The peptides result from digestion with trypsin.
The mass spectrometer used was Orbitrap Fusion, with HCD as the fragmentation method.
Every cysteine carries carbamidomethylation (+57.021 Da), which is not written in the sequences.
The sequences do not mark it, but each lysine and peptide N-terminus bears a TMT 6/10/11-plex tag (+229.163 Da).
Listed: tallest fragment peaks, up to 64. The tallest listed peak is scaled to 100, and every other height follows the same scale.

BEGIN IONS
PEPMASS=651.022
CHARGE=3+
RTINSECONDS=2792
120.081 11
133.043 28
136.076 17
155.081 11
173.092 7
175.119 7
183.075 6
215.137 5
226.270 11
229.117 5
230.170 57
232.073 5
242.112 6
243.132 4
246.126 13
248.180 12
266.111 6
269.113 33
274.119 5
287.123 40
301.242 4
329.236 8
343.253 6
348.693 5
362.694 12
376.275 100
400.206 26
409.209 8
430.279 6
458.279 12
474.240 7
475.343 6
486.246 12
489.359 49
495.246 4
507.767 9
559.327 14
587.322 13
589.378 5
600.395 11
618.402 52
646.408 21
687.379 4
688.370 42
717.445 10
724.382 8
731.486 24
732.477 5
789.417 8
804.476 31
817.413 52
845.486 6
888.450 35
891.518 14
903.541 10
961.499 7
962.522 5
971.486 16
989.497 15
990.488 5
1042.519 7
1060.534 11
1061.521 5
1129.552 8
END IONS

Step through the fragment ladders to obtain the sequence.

The precursor has m/z 651.022 and charge 3+, which gives a neutral mass of 1950.044 Da.

Here is the y series, read from the C-terminus and starting from water plus a proton (19.018):
y1 376.275: +357.257 = K(+229.16)
y2 489.359: +113.084 = L/I
y3 618.402: +129.043 = E
y4 731.486: +113.084 = L/I
y5 891.518: +160.032 = C(+57.02)
Step from the final y ion to the whole peptide (MH+): 1059.53 = a gap that this step does not resolve

b ladder (N-terminus first), start = proton (1.007):
b1 329.236: +328.229 = V with the terminal +229.16
b2 458.279: +129.043 = E
b3 559.327: +101.048 = T
b4 688.370: +129.043 = E
b5 817.413: +129.043 = E
b6 888.450: +71.037 = A
b7 989.497: +101.047 = T
b8 1060.534: +71.037 = A

Peptide matched to the spectrum: VETEEATACLELK, computed mass 1950.039 Da. Note that the steps do not separate L from I.

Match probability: 99%
Annotation: y1 at 376.275, y2 at 489.359, y3 at 618.402, y4 at 731.486, y5 at 891.518, b1 at 329.236, b2 at 458.279, b3 at 559.327, b4 at 688.370, b5 at 817.413, b6 at 888.450, b7 at 989.497, b8 at 1060.534, y3-H2O at 600.395, b7-H2O at 971.486, b8-H2O at 1042.519, a1 at 301.242, a5 at 789.417, a7 at 961.499, internal AT-H2O at 155.081, internal AT at 173.092, internal LE-CO at 215.137, internal AC at 232.073, internal LE at 243.132, internal CL-CO at 246.126, internal CL at 274.119, imm(C(cam)) at 133.043, intact tag at 230.170